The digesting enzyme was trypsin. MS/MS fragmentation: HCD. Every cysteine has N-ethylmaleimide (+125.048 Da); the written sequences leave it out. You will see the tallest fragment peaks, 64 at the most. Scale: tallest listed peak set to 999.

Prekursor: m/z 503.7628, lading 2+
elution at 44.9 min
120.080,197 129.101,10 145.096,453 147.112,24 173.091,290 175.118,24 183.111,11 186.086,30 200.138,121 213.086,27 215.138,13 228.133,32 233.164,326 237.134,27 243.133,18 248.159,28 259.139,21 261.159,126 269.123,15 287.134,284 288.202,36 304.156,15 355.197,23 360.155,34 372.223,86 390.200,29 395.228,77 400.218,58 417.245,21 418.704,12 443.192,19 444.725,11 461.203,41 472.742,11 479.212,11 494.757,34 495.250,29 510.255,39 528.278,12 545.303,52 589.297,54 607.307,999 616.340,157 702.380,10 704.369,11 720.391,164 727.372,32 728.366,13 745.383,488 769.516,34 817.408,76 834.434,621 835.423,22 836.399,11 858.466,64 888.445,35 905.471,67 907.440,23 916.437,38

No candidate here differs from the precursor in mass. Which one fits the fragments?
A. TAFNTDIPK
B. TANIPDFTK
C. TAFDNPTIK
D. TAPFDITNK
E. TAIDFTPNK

TANIPDFTK, candidate B. Looking at matched b and y ions, we get 4 for A, 12 for B, 4 for C, 5 for D and 5 for E.

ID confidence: 99%
Fragment matches: y_1 = 147.112, y_2 = 248.159, y_3 = 395.228, y_4 = 510.255, y_5 = 607.307, y_5++ = 304.156, y_6 = 720.391, y_7 = 834.434, y_8 = 905.471, b_2 = 173.091, b_3 = 287.134, b_4 = 400.218, y_1-H2O = 129.101, y_5-H2O = 589.297, y_6-H2O = 702.380, y_7-NH3 = 817.408, y_8-NH3 = 888.445, y_8-NH3++ = 444.725, b_3-H2O = 269.123, a_2 = 145.096, a_3 = 259.139, a_4 = 372.223, p-H2O++ = 494.757, p-NH3++ = 495.250, AN internal = 186.086, NI-CO internal = 200.138, PD internal = 213.086, NI internal = 228.133, PDF internal = 360.155, PDFT internal = 461.203, imm F = 120.080
Probably co-isolated: FLEAQELR, 2+, precursor 503.27. Ions: y_1 = 175.118, b_2 = 261.159, y_2 = 288.202, b_3 = 390.200, y_3 = 417.245, y_4 = 545.303, y_5 = 616.340, y_6 = 745.383, y_7 = 858.466